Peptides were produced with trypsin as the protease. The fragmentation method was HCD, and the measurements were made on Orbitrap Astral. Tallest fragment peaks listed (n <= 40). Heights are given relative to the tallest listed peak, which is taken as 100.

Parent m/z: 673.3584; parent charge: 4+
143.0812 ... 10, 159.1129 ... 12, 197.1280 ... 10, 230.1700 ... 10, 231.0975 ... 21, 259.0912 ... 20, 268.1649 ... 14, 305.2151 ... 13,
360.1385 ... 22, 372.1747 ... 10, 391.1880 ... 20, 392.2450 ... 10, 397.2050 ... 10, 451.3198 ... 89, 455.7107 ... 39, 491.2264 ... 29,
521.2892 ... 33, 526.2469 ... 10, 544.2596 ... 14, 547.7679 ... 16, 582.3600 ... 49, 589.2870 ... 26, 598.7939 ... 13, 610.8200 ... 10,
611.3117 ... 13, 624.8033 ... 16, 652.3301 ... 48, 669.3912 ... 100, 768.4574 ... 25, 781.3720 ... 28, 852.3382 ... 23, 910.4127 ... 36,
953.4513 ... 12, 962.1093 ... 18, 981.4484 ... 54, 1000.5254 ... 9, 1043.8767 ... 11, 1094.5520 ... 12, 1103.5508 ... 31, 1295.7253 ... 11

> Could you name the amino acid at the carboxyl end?
Lysine (K).

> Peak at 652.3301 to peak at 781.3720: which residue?
They sit 129.0419 apart, and that matches glutamate (E) (residue mass 129.0426).

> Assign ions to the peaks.
y1 +K(tmtpro) at 451.32 | y2 +M at 582.36 | y3 +S at 669.39 | y4 +V at 768.46 | b1 +(tmtpro)-S at 392.25 | b2 +E at 521.29 | b3 +M at 652.33 | b4 +E at 781.37 | b5 +E at 910.41 | b6 +A at 981.45 | a6 at 953.45 | internal-TE at 231.10 | internal-EE at 259.09 | internal-TEE at 360.14 | internal-EEL at 372.17 | intact tag at 305.22

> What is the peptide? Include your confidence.
* (tmtpro)-SEMEEALTAITEELAVSMK(tmtpro), 0.99

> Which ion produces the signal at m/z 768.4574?
The ion y4 accounts for m/z 768.4574: the last 4 residues (VSMK), charge 1+.